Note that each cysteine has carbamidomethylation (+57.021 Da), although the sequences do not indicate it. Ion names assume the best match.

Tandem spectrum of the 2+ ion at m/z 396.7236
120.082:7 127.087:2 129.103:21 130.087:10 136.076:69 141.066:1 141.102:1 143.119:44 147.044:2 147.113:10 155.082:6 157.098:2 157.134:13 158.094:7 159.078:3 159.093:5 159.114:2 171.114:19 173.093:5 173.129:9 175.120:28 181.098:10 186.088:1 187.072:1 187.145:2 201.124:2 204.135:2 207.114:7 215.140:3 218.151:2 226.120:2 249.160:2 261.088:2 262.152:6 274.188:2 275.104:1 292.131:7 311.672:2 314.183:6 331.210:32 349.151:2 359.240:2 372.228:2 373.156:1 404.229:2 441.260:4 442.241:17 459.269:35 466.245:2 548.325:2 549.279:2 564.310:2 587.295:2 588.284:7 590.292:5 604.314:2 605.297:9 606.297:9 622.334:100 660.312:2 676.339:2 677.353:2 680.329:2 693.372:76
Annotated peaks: 175.120 [y1 +R] | 274.188 [y2 +V] | 331.210 [y3 +G] | 459.269 [y4 +Q] | 622.334 [y5 +Y] | 311.672 [y5(2+)] | 693.372 [y6 +A] | 171.114 [b2 +VA] | 158.094 [y1-17] | 314.183 [y3-17] | 441.260 [y4-18] | 442.241 [y4-17] | 676.339 [y6-17] | 143.119 [a2] | 129.103 [internal GV-28] | 157.098 [internal GV] | 186.088 [internal QG] | 292.131 [internal YQ] | 349.151 [internal YQG] | 136.076 [imm. Y]
First choice: VAYQGVR
Match probability: 99%
Chemical formula: C35H57N11O10 | Theoretical neutral mass: 791.4290 Da | Mass error: +4.6 ppm | Bond coverage: 6 of 6 | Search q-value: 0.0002 | Order not fixed by the main ion series: none

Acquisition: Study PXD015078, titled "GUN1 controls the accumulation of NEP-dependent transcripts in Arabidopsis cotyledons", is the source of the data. Derived from Arabidopsis thaliana. The sample: strain: Col-0; genotype: wild type; material: seedlings (cotyledons); treatment: lincomycin; time: 6 days after sowing; extract: soluble protein fraction. The enzyme used for digestion was trypsin. Source instrument: Q Exactive.